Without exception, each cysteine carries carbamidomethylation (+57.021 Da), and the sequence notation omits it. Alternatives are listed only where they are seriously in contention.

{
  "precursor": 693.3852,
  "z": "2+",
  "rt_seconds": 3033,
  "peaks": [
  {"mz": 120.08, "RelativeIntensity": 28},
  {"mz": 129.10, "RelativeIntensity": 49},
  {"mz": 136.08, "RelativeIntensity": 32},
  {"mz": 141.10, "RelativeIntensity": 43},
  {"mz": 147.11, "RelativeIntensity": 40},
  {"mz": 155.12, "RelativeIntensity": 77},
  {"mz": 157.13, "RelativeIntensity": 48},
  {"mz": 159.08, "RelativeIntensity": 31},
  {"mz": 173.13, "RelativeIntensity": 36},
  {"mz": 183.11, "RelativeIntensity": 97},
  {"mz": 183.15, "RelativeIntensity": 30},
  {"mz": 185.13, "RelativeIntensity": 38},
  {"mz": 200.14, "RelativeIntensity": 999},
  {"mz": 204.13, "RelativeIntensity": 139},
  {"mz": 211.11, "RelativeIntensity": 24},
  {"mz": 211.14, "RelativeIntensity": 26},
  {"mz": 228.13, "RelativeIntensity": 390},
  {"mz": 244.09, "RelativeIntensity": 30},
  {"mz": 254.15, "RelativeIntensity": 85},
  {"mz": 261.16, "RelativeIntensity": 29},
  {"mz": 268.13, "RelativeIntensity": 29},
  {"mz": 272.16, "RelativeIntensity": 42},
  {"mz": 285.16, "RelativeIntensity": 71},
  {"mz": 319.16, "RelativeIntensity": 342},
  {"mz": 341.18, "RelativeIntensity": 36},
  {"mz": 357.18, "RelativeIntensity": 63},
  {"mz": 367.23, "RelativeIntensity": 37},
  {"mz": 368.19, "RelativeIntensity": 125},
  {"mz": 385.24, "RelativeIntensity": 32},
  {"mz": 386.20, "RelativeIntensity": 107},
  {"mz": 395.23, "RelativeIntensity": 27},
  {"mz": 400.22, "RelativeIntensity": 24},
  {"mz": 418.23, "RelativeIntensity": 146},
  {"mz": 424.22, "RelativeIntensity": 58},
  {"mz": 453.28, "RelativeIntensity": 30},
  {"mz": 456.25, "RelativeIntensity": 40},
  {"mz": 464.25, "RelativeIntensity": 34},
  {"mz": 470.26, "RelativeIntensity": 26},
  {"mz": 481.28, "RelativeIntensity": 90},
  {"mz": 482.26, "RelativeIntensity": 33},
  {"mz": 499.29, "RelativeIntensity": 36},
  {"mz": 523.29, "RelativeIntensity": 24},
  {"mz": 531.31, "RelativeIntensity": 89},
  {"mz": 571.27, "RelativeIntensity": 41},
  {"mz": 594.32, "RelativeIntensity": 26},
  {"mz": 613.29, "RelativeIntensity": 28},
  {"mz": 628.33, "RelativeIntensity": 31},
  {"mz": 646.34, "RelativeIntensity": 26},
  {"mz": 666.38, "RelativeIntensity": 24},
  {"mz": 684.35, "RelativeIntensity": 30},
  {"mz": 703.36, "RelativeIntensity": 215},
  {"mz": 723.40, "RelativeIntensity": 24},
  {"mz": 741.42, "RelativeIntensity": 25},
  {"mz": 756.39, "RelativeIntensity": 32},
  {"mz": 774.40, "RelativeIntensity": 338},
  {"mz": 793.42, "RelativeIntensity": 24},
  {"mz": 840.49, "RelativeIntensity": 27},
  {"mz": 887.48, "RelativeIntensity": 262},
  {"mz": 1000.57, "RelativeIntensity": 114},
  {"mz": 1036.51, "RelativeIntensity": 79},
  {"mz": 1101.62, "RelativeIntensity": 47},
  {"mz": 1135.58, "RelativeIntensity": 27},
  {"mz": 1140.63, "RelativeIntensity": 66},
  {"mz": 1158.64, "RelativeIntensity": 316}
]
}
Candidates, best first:
#1 NIGTLIAGDIVN(deam)GK [0.99]
Mods: deamidation on N12; Molecular formula: C60H104N16O21; Calculated mass: 1384.7562 Da; Precursor mass error: -0.3 ppm; Matched intensity: 82%; Protein: PilJ protein (pilJ, P73173); Protein positions: 402-415; Observed mass: 1384.756 Da; Residues whose order the peaks leave open: N1-I2
Marked peaks:
| m/z | ion |
|---|---|
| 129.10 | y1-H2O |
| 147.11 | y1 |
| 157.13 | internal-IA-CO |
| 159.08 | internal-GT |
| 185.13 | internal-IA |
| 200.14 | a2 |
| 204.13 | y2 |
| 211.11 | b2-NH3 |
| 228.13 | b2 |
| 244.09 | internal-AGD |
| 254.15 | internal-IGT-H2O |
| 268.13 | b3-NH3 |
| 272.16 | internal-IGT |
| 285.16 | b3 |
| 319.16 | y3 |
| 357.18 | internal-IAGD |
| 368.19 | b4-H2O |
| 385.24 | internal-IGTL |
| 386.20 | b4 |
| 400.22 | y4-H2O |
| 418.23 | y4 |
| 481.28 | b5-H2O |
| 482.26 | b5-NH3 |
| 499.29 | b5 |
| 531.31 | y5 |
| 628.33 | y6-H2O |
| 646.34 | y6 |
| 666.38 | b7-NH3 |
| 703.36 | y7 |
| 723.40 | b8-NH3 |
| 756.39 | y8-H2O |
| 774.40 | y8 |
| 887.48 | y9 |
| 1000.57 | y10 |
| 1101.62 | y11 |
| 1140.63 | y12-H2O |
| 1158.64 | y12 |

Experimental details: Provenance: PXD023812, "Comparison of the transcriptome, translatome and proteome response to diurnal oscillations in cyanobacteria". Organism(s): Synechocystis sp. PCC 6803 substr. GT-I. Experimental condition: strain: PCC 6803 substrain GT-I; material: cells; medium: BG-11; setting: turbidostat photobioreactor, artificial day-night light regime, 7% CO2. Digestion enzyme: trypsin. Tandem mass spectra were obtained on Q Exactive HF by means of HCD fragmentation.